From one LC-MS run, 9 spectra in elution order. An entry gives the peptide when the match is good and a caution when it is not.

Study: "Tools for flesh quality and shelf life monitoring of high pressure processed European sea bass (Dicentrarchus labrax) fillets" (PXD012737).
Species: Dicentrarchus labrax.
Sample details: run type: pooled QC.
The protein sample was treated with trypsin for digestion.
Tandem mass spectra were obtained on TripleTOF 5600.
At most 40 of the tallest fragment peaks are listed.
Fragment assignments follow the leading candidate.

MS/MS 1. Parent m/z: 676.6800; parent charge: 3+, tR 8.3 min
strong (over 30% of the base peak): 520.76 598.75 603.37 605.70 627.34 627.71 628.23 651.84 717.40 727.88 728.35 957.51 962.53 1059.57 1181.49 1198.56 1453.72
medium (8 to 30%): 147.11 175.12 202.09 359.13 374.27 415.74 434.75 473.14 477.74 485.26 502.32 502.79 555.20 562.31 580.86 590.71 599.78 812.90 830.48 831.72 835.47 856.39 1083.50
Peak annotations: 1198.56 = b10, 717.40 = y6, 728.35 = b6, 957.51 = y16^2, 1059.57 = y9, 603.37 = y5, 1083.50 = b9, 359.13 = b3, 555.20 = b5-NH3, 599.78 = b10^2, 830.48 = y7, 856.39 = b7, 175.12 = y1, 202.09 = a2, 415.74 = y7^2, 502.32 = y4, 835.47 = y14^2
Best candidate: NDENVRQLNDINTQKAR
P(correct): 99%
Explained intensity: 42%; Backbone bonds with an ion: 11 of 16; Precursor neutral mass: 2027.018 Da

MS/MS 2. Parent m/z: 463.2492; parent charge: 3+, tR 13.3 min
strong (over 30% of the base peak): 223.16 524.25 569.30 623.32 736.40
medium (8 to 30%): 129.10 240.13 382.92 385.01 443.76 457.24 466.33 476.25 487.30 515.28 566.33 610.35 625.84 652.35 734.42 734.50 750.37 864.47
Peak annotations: 623.32 = y5, 736.40 = y6, 524.25 = b5, 569.30 = y10^2, 223.16 = a2, 457.24 = p-H2O^3, 625.84 = y11^2, 652.35 = b6
Best candidate: HISGEKLGDLYR
P(correct): 90%
Explained intensity: 53%; Backbone bonds with an ion: 5 of 11; Precursor neutral mass: 1386.726 Da

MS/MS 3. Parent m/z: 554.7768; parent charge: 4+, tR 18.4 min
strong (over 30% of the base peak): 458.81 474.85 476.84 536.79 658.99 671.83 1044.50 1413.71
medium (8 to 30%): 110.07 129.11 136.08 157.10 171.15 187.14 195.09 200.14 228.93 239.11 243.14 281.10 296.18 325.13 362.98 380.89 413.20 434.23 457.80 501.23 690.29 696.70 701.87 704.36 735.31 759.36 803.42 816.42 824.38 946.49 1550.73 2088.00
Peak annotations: 671.83 = y12^2, 658.99 = y17^3, 1044.50 = y9, 1413.71 = y13, 110.07 = immonium H, 759.36 = y6
Best candidate: AGITHWHAGQIEVGHGMIC(pam)K
P(correct): 90%
Explained intensity: 18%; Backbone bonds with an ion: 5 of 19; Precursor neutral mass: 2215.078 Da

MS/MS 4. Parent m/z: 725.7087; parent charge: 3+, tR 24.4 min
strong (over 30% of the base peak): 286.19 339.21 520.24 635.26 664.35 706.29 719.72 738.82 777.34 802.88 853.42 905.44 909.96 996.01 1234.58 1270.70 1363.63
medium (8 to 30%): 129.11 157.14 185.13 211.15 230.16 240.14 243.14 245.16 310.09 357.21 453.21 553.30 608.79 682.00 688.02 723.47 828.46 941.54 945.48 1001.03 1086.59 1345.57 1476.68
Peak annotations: 909.96 = y16^2, 520.24 = y4, 905.44 = y8, 706.29 = y6, 777.34 = y7, 996.01 = y18^2, 719.72 = p-H2O^3, 1270.70 = b12, 635.26 = y5, 853.42 = y15^2, 802.88 = y14^2, 1234.58 = y11, 945.48 = y17^2, 357.21 = b4, 1476.68 = y13, 608.79 = y11-H2O^2, 688.02 = y19^3, 1345.57 = y12-H2O, 828.46 = b16^2, 185.13 = b2, 243.14 = LE internal
Best candidate: LATALTKLEEAEKAADESER
P(correct): 99%
Explained intensity: 65%; Backbone bonds with an ion: 13 of 19; Precursor neutral mass: 2174.104 Da

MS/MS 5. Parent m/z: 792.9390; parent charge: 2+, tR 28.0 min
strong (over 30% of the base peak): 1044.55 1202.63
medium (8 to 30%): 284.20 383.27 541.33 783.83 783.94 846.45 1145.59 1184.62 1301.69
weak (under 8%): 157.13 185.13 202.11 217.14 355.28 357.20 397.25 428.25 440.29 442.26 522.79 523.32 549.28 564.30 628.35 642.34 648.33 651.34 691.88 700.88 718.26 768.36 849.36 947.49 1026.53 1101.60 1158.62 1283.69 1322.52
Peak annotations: 1044.55 = y9, 1202.63 = y11, 284.20 = b3, 1301.69 = y12, 1145.59 = y10, 783.94 = p-H2O^2, 541.33 = b6, 846.45 = y7, 1184.62 = y11-H2O, 383.27 = b4, 1283.69 = y12-H2O, 185.13 = b2, 642.34 = y12-H2O^2, 947.49 = y8, 691.88 = y13-H2O^2, 1026.53 = y9-H2O, 523.32 = b6-H2O, 648.33 = y5, 651.34 = y12^2, 440.29 = b5, 549.28 = y4, 564.30 = y10-H2O^2, 700.88 = y13^2
Best candidate: AIVVGTPTPTVTWSR
P(correct): 99%
Explained intensity: 82%; Backbone bonds with an ion: 9 of 14; Precursor neutral mass: 1583.863 Da

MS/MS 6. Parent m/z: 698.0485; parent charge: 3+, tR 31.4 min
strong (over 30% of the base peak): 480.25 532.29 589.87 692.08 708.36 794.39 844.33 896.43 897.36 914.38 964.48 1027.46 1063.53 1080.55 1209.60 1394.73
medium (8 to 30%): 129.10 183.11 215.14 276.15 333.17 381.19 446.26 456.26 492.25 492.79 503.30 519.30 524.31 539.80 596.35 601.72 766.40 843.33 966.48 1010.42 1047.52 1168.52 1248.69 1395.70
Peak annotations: 896.43 = y8, 1080.55 = y10, 1063.53 = y10-NH3, 1209.60 = y11, 480.25 = y4, 708.36 = y6, 456.26 = b4, 1395.70 = y13
Best candidate: RAVEKLSVEALTSLDGEFK
P(correct): 90%
Explained intensity: 26%; Backbone bonds with an ion: 7 of 18; Precursor neutral mass: 2091.124 Da

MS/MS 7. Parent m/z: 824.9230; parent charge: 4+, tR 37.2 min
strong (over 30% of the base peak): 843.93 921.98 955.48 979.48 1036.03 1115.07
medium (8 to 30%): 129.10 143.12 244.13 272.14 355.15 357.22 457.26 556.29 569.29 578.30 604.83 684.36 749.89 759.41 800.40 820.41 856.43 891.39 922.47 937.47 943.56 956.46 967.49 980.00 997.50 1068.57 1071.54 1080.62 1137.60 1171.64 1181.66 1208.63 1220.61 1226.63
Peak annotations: 979.48 = y18^2, 955.48 = b11, 921.98 = y17^2, 1115.07 = y21^2, 843.93 = y15^2, 1036.03 = y19^2, 856.43 = b10, 1068.57 = b12, 1226.63 = b14, 684.36 = b8, 943.56 = y8, 143.12 = a2, 749.89 = y13^2, 937.47 = b11-H2O, 244.13 = GVS internal, 1080.62 = y9, 820.41 = p-H2O^4, 800.40 = y14^2, 1208.63 = b14-H2O, 1071.54 = y20^2, 1137.60 = b13-H2O, 1181.66 = y10
Best candidate: AVGGSLAQGDVISAIDGVSTEGMTHLEAQNKIK
P(correct): 90%
Explained intensity: 72%; Backbone bonds with an ion: 14 of 32; Precursor neutral mass: 3295.663 Da

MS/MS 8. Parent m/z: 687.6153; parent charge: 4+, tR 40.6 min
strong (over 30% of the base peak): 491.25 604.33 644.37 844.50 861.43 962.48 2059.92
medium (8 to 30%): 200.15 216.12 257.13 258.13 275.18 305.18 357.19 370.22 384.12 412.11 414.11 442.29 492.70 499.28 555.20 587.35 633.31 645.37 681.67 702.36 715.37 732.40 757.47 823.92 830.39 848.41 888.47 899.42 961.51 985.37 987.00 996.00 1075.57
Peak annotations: 644.37 = y6, 844.50 = y8, 848.41 = b7, 587.35 = y5, 987.00 = b17-H2O^2, 996.00 = b17^2, 888.47 = b15^2, 757.47 = y7, 823.92 = b14^2, 633.31 = b5, 961.51 = b8, 499.28 = y4-NH3, 645.37 = b11^2, 702.36 = b6-H2O, 830.39 = b7-H2O, 275.18 = y2
Best candidate: KDFEISQLLSKIEDEQSLGAQLQK
P(correct): 90%
Explained intensity: 43%; Backbone bonds with an ion: 11 of 23; Precursor neutral mass: 2746.432 Da

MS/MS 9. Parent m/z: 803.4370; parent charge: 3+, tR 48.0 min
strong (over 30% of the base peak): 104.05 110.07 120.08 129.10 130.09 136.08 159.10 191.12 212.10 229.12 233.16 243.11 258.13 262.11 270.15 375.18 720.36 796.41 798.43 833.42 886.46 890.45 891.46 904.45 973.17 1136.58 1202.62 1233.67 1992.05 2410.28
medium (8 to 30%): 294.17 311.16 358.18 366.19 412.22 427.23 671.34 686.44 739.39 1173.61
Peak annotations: -
Best candidate: unknown
Precursor neutral mass: 2407.289 Da